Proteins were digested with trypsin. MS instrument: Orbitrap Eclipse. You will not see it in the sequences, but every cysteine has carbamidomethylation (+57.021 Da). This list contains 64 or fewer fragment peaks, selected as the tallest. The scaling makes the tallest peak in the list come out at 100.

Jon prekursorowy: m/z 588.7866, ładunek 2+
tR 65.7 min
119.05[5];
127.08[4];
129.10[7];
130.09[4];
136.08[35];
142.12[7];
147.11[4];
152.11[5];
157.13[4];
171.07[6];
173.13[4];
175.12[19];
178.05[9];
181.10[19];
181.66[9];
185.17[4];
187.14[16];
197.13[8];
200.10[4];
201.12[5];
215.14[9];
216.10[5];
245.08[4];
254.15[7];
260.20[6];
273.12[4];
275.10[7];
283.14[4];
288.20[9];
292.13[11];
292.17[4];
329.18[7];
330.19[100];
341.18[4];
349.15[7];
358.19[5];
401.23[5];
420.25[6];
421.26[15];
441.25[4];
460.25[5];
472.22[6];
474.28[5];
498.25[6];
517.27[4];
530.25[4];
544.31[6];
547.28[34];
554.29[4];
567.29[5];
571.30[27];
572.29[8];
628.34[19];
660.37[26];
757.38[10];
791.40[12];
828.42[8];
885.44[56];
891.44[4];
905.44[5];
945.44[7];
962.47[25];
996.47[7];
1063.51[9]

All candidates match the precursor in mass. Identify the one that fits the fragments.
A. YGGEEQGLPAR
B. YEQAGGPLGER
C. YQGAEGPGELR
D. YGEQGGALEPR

Pick C, YQGAEGPGELR.

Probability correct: 99%
Peak assignments:
  136.08 imm(Y)
  175.12 y1
  275.10 b2-NH3
  288.20 y2
  292.13 b2
  349.15 b3
  498.25 y10-H2O++
  554.29 y5-NH3
  628.34 y6
  757.38 y7
  828.42 y8
  885.44 y9
  996.47 y10-NH3
Likely also present: LTGNMISNQAK/2 at m/z 588.81, with y1 147.11, b2 215.14, y5 547.28, y6 660.37, y8 905.44, y9 962.47